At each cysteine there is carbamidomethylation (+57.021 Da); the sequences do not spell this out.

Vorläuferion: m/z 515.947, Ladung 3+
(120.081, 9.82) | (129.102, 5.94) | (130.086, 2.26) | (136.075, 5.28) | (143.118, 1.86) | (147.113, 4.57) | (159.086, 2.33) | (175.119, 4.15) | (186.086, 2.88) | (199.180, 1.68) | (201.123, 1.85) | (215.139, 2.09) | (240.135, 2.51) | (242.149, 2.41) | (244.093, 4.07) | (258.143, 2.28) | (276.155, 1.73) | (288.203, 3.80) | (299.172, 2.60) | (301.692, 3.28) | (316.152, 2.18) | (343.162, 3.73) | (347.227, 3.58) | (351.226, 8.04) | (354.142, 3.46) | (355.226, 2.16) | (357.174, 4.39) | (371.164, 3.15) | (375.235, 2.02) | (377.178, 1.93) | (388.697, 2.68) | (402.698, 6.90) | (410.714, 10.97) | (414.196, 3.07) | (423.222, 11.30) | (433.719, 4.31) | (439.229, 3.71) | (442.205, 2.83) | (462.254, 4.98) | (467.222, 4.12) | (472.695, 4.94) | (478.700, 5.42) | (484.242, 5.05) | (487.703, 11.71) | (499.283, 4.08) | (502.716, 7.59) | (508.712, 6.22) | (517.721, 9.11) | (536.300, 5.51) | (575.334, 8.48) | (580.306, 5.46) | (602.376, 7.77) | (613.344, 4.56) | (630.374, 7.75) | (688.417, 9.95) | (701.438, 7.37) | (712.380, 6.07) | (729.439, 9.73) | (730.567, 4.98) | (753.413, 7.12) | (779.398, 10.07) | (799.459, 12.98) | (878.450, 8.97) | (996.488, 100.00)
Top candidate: ANGQILAVNEIFEK
ID confidence: secure
Modified residues: none | Calculated monoisotopic mass: 1544.8199 Da | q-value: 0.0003 | Neutral mass: 1544.819 Da | Residues the ladder does not order: A1-N2, G3-Q4, L6-A7, N9-E10
Peak labels:
147.113 → y1
276.155 → y2
423.222 → y3
536.300 → y4
779.398 → y6
878.450 → y7
186.086 → b2
371.164 → b4
484.242 → b5
129.102 → y1-H2O
130.086 → y1-NH3
258.143 → y2-H2O
354.142 → b4-NH3
467.222 → b5-NH3
580.306 → b6-NH3
120.081 → Imm-F

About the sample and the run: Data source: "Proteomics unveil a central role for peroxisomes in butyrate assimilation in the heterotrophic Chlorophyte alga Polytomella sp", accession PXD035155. Origin (species): Polytomella sp. SAG 198.80. The peptides come from proteins digested with trypsin. Acquisition instrument: Q Exactive HF.